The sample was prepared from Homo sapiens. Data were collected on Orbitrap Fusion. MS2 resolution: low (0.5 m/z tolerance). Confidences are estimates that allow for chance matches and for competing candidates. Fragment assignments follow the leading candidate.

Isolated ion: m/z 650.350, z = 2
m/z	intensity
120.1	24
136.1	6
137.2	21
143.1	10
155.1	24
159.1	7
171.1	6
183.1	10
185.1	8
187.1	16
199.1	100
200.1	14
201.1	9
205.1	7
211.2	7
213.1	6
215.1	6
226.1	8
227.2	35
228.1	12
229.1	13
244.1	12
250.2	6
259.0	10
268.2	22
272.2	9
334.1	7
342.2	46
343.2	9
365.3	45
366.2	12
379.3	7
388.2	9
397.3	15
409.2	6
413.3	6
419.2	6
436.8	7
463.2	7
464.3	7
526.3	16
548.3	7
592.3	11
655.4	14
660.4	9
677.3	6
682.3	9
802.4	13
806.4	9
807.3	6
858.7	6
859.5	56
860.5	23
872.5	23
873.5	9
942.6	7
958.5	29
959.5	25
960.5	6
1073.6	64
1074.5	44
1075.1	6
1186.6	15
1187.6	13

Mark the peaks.
155.1: y1+ +K(+8); 268.2: y2+ +L; 397.3: y3+ +E; 526.3: y4+ +E; 655.4: y5+ +E; 802.4: y6+ +F; 859.5: y7+ +G; 958.5: y8+ +V; 1073.6: y9+ +D; 1186.6: y10+ +L; 227.2: b2+ +IL; 342.2: b3+ +D; 137.2: y1-H2O+; 250.2: y2-H2O+; 379.3: y3-H2O+; 199.1: a2+; 413.3: a4+; 120.1: immonium F; 860.5: y7+ isotope; 1074.5: y9+ isotope; 1187.6: y10+ isotope

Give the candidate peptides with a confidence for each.
ILDVGFEEELK(+8) (confident, 99%)

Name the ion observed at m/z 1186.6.
The peak at m/z 1186.6 is assigned to y10+, which represents the last 10 residues (LDVGFEEELK), charge 1+.

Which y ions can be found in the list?
y1, y2, y3, y4, y5, y6, y7, y8, y9 and y10.

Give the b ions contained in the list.
b2 and b3.

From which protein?
ATP-dependent RNA helicase DDX18 (DDX18, Q9NVP1), residues 338 to 348.